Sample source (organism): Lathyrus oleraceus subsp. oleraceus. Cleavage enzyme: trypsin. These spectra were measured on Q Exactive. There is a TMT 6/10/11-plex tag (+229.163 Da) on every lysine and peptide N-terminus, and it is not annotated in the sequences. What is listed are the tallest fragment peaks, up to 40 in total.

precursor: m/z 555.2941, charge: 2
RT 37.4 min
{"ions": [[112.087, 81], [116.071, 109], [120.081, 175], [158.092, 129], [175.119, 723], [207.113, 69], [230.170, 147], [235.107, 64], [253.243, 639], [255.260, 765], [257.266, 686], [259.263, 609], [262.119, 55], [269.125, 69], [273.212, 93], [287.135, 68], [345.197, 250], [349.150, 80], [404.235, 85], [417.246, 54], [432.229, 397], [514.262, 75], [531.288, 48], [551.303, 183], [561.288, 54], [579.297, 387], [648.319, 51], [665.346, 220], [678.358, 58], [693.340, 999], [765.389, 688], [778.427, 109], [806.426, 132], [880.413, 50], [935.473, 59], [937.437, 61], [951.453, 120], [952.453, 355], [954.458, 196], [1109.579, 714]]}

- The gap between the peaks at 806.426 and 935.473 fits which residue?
  The separation is 129.047, consistent with glutamate (E) at residue mass 129.043.

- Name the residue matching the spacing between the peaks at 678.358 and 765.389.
  With a residue mass of 87.032, serine (S) matches the gap of 87.031.

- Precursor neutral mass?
  Take the m/z, subtract 1.00728, multiply what remains by 2, and you get 1108.574 Da.

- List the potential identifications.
  DSFNLER 0.99

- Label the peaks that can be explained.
  Imm-R-NH3 (112.09) | Imm-F (120.08) | y1-NH3 (158.09) | y1 (175.12) | SF-CO internal (207.11) | intact tag (230.17) | SF internal (235.11) | FN internal (262.12) | y2-NH3 (287.14) | b1 (345.20) | SFN internal (349.15) | a2 (404.24) | y3 (417.25) | b2 (432.23) | y4-NH3 (514.26) | y4 (531.29) | a3 (551.30) | b3-H2O (561.29) | b3 (579.30) | a4 (665.35) | y5 (678.36) | b4 (693.34) | y6 (765.39) | a5 (778.43) | b5 (806.43) | b6 (935.47) | parent (1109.58)

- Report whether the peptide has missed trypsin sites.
  Zero missed sites.